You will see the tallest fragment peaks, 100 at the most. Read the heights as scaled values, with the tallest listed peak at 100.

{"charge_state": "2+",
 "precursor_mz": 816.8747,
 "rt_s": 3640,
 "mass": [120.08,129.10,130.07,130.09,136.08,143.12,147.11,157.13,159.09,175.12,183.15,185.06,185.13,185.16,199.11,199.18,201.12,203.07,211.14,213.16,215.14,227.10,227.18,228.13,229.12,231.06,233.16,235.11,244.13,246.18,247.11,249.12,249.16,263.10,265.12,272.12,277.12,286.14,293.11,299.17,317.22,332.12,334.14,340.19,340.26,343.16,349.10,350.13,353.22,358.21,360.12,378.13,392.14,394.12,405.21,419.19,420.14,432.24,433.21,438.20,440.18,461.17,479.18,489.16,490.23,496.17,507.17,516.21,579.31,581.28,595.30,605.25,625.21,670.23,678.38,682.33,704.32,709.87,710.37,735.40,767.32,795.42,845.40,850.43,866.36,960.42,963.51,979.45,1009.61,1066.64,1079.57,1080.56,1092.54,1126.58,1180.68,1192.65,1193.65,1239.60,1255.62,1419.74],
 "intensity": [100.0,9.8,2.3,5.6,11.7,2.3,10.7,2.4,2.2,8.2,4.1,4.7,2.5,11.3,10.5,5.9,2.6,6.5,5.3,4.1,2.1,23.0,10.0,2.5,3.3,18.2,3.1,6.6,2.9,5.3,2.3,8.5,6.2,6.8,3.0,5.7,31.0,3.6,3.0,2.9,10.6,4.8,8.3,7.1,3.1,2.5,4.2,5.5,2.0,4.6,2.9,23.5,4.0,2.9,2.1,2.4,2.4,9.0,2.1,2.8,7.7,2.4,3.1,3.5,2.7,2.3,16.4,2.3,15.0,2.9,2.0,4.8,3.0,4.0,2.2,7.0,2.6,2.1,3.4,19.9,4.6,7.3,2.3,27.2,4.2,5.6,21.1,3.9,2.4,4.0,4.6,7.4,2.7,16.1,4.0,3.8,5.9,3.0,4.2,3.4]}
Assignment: DDFEYIDGVFDAVK (99%)
Calculated mass: 1631.7355 Da
Precursor mass error: -0.4 ppm
Bonds covered: 12 of 13
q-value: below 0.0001
From protein: D,D-heptose 1,7-bisphosphate phosphatase (gmhB, B6EHZ1)
Protein positions: 25-38
Observed mass: 1631.735 Da
What each peak is: 120.08 Imm-F, 129.10 y1-H2O, 130.09 y1-NH3, 136.08 Imm-Y, 147.11 y1, 201.12 internal-ID-CO, 203.07 a2, 229.12 internal-ID, 231.06 b2, 235.11 internal-DF-CO, 246.18 y2, 249.12 internal-FE-CO, 263.10 internal-DF, 265.12 internal-EY-CO, 272.12 internal-DGV, 277.12 internal-FE, 286.14 internal-IDG, 293.11 internal-EY, 317.22 y3, 334.14 internal-FDA, 350.13 a3, 360.12 b3-H2O, 378.13 b3, 392.14 internal-DFE, 419.19 internal-DGVF, 432.24 y4, 433.21 internal-VFDA, 440.18 internal-FEY, 479.18 a4, 489.16 b4-H2O, 507.17 b4, 579.31 y5, 670.23 b5, 678.38 y6, 735.40 y7, 850.43 y8, 963.51 y9, 1126.58 y10, 1255.62 y11
Probably mixed in: VIPELNGLLTGMAFR [z=2] - 175.12 y1, 213.16 b2, 581.28 y5, 682.33 y6, 795.42 y7, 1079.57 y10, 1192.65 y11

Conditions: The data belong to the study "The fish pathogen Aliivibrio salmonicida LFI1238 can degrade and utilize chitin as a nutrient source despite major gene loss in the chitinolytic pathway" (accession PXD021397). Derived from Aliivibrio salmonicida LFI1238. Sample conditions: strain: LFI1238; medium: minimal medium with 1% beta-chitin as sole carbon source; time: mid-exponential phase. Proteins were subjected to digestion with trypsin. Spectra were recorded on Q Exactive using HCD fragmentation.